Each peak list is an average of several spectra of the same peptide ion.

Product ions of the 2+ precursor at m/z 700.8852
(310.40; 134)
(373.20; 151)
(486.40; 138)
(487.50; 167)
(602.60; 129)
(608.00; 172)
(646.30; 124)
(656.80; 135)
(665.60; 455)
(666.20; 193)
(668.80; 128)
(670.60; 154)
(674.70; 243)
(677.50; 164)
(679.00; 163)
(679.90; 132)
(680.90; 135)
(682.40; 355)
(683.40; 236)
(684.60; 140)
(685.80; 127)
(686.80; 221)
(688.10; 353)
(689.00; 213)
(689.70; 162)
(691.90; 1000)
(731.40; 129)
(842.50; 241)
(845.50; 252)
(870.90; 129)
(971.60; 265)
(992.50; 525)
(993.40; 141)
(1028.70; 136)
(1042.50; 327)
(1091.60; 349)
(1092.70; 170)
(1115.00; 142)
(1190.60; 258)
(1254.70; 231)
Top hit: ADTAAEQDLLLLK (confidence 0.99)
Elemental formula: C61H105N15O22
Explained intensity: 33%
Organism: Schizosaccharomyces pombe
Matched peaks: {"373.20": "y3", "486.40": "y4", "608.00": "y11++", "665.60": "y12++", "691.90": "precursor-H2O++", "842.50": "y7", "971.60": "y8", "1042.50": "y9", "1254.70": "b12"}

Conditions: In terms of species, the sample is from Schizosaccharomyces pombe. Fragmentation = CID. Fragment m/z values are accurate only to about 0.5.